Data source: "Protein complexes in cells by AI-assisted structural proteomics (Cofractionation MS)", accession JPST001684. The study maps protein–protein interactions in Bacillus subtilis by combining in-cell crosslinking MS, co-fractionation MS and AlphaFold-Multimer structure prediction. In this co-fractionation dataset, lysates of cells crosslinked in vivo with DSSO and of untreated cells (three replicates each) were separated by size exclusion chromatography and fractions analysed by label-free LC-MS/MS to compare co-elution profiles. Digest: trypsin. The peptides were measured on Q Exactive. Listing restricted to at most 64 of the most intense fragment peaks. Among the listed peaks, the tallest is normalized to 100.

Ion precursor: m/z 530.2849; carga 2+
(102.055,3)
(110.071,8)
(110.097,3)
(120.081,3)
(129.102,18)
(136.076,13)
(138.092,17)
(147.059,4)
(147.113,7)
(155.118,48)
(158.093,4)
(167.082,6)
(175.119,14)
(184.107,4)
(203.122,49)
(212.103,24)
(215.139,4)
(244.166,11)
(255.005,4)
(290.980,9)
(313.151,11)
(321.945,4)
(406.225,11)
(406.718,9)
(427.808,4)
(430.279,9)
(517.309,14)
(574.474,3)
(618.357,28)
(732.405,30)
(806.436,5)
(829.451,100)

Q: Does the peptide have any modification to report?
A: The answer is no.

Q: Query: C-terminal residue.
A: R, arginine.

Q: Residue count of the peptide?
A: 10 residues.

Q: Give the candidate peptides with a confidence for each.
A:
  VMPNTSAAIR (confident)

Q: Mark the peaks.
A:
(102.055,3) unknown
(110.071,8) unknown
(110.097,3) unknown
(120.081,3) unknown
(129.102,18) unknown
(136.076,13) unknown
(138.092,17) unknown
(147.059,4) unknown
(147.113,7) unknown
(155.118,48) unknown
(158.093,4) y(1)-17
(167.082,6) unknown
(175.119,14) y(1)
(184.107,4) PN-28 internal
(203.122,49) a(2)
(212.103,24) PN internal
(215.139,4) unknown
(244.166,11) unknown
(255.005,4) unknown
(290.980,9) unknown
(313.151,11) PNT internal
(321.945,4) unknown
(406.225,11) y(8)-18^2+
(406.718,9) y(8)-17^2+
(427.808,4) unknown
(430.279,9) y(4)
(517.309,14) y(5)
(574.474,3) unknown
(618.357,28) y(6)
(732.405,30) y(7)
(806.436,5) unknown
(829.451,100) y(8)

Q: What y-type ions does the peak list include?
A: y1, y4, y5, y6, y7 and y8.

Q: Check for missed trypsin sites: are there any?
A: There are none.

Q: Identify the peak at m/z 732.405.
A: For m/z 732.405, the assignment is y(7): the last 7 residues (NTSAAIR), charge 1+.